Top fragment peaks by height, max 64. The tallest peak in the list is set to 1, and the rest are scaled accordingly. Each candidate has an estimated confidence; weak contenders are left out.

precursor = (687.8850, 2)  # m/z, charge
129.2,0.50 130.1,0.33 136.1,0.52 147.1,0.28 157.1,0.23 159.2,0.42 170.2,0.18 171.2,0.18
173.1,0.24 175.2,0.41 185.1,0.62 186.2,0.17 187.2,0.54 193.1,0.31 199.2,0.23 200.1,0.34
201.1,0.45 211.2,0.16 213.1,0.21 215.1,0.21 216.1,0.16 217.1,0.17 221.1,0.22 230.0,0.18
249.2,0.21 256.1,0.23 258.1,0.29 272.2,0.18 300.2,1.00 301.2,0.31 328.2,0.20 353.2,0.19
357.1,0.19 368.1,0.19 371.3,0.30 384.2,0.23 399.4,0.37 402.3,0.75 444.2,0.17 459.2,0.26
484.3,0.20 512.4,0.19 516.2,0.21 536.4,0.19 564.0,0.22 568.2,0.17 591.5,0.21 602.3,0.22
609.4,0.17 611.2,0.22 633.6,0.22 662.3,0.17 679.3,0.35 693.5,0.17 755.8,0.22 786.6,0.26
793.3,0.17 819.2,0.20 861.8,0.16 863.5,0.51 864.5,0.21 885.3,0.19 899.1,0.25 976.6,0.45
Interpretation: ADLVLAIYNPASK
Conf.: 99%
Formula: C63H103N15O19
Explained intensity: 40%
Bond coverage: 7 of 12
Protein match: Cobalamin biosynthesis protein cobIJ (MSMEG_3873, A0QZ26)
Residues: 402-414
Measured neutral mass: 1373.755 Da
Marked peaks:
y1-H2O	129.2
imm(Y)	136.1
y1	147.1
a2	159.2
b2	187.2
y2-NH3	217.1
a3	272.2
b3	300.2
a4	371.3
y4-H2O	384.2
b4	399.4
y4	402.3
a5	484.3
b5	512.4
y5	516.2
y6-NH3	662.3
y8	863.5
y8 isotope	864.5
y9	976.6

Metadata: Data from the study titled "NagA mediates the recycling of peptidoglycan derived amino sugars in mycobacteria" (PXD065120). This sample is of Mycolicibacterium smegmatis origin. Sample conditions: material: whole cells; medium: Middlebrook 7H9; time: mid-exponential phase (OD600 0.8); genotype: wild type. Protein digestion was performed with trypsin. The peptides were measured on Orbitrap Fusion. Fragment m/z values are accurate only to about 0.5.